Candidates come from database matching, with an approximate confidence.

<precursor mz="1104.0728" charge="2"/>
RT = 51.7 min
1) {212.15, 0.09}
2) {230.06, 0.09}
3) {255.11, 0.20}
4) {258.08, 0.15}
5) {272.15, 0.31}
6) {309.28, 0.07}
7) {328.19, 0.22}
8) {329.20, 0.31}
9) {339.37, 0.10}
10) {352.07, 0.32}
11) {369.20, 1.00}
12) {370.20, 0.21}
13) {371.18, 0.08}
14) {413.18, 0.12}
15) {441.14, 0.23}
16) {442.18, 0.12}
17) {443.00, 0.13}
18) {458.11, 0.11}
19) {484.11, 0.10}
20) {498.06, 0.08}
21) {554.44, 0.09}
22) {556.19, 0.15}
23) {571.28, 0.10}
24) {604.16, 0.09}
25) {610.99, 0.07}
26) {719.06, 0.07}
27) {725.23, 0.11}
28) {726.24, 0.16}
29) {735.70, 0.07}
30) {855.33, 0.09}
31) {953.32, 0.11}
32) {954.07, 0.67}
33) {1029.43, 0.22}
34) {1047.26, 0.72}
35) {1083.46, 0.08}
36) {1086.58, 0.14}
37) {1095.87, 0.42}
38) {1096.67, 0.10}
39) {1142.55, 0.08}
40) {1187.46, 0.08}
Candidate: DADRIIGLLEQEENIEPPR, probability 99%
Calculated mass: 2206.1230 Da; Precursor mass error: +3.7 ppm; Share of listed intensity explained: 38%; Cleavages seen: 7 of 18; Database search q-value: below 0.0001; Measured neutral mass: 2206.131 Da; Stretches of unproven order: D1-R4, I6-E10, Q11-E13, N14-I15, P18-R19
Annotated peaks:
ion	m/z
y2-NH3	255.11
y2	272.15
y3	369.20
y3 isotope	370.20
b4-NH3	441.14
b4	458.11
y4	498.06
y9++	556.19
b5	571.28
y6	725.23
precursor-NH3++	1095.87

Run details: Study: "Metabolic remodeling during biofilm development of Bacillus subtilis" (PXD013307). The sample was sourced from Bacillus subtilis subsp. subtilis NCIB 3610 = ATCC 6051 = DSM 10. Experimental condition: strain: NCIB 3610; material: pellicle biofilm cells; time: 28 h. The digest was prepared with trypsin. Peptide fragmentation: HCD. Expect fragment mass errors of up to 0.5 m/z.